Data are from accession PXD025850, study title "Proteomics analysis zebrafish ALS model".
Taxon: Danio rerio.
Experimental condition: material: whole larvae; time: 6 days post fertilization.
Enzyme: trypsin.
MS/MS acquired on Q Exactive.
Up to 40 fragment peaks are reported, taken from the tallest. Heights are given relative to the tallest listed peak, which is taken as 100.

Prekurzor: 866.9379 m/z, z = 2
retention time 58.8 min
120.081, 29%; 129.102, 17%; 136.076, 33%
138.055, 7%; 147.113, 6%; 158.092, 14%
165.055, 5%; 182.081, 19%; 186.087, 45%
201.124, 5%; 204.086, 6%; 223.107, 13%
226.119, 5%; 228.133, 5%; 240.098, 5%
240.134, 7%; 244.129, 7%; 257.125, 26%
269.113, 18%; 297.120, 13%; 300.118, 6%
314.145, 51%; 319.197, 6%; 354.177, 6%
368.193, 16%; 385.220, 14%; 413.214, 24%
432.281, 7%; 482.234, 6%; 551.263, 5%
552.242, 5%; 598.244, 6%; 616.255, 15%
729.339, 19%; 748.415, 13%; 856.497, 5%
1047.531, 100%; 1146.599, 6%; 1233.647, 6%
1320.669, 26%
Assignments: y1 (147.113); y3 (319.197); y4 (432.281); y8 (748.415); y11 (1047.531); y12 (1146.599); y14 (1320.669); b2 (186.087); b3 (257.125); b4 (314.145); b5 (413.214); y1-H2O (129.102); y2-NH3 (201.124); b3-NH3 (240.098); b4-NH3 (297.120); b6-H2O (482.234); a2 (158.092); a5 (385.220); int GVS-H2O (226.119); int AGV (228.133); int GVS (244.129); int PSD (300.118)
Ranked matches:
#1 NAAGVSSVPSDSTGAITAK (secure)
Chemical formula: C71H121N21O29 | Monoisotopic mass: 1731.8639 Da | Intensity explained: 65% | Bond coverage: 10 of 18 | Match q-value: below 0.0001 | From protein: Titin isoform X1 (ttn.2, A0AC58GHF7) | Location: 21216-21234 | Taxon: Danio rerio | Measured neutral mass: 1731.861 Da